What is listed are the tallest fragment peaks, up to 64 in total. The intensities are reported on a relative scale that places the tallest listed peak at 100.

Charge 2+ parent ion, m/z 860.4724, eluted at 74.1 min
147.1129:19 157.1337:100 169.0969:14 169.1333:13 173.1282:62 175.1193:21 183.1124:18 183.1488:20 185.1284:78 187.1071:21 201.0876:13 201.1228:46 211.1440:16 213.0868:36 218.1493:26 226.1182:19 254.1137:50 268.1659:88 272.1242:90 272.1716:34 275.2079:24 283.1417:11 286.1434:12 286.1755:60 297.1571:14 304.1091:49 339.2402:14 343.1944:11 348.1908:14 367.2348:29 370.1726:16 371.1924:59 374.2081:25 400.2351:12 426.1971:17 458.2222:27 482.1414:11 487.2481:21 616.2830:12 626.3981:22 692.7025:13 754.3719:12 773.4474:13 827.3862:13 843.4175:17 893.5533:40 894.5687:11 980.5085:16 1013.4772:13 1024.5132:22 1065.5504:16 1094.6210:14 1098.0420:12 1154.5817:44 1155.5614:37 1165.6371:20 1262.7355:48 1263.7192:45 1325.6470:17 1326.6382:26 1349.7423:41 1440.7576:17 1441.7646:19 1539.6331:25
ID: [Acetyl]-ASAVSPANSPAVLLQPR (confidence 0.99)
Molecular formula: C75H126N22O24 | Calculated mass: 1718.9315 Da | Cleavages seen: 10 of 16 | Protein match: Host cell factor 1 (HCFC1, E1BGF3) | Residues: 2-18 | Species: Bos taurus | Order not fixed by the main ion series: A1-S2, P6-A7, N8-S9, P10-V12
Assignments: 272.12 [b(3)], 268.17 [internal-PAV], 371.19 [b(4)], 254.11 [b(3)-H2O], 1262.74 [y(12)], 1349.74 [y(13)], 893.55 [y(8)], 272.17 [y(2)], 458.22 [b(5)], 626.40 [y(5)], 175.12 [y(1)], 370.17 [internal-SPAN], 1094.62 [y(10)], 827.39 [b(9)], 201.09 [b(2)], 400.24 [y(3)], 283.14 [internal-PAN], 343.19 [a(4)]

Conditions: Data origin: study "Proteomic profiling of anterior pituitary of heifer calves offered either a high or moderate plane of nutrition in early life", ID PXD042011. The sample was taken from Bos taurus. Sample conditions: material: anterior pituitary; time: 21 weeks of age. The proteins had been digested by trypsin. The fragmentation method was HCD, and the measurements were made on Q Exactive HF.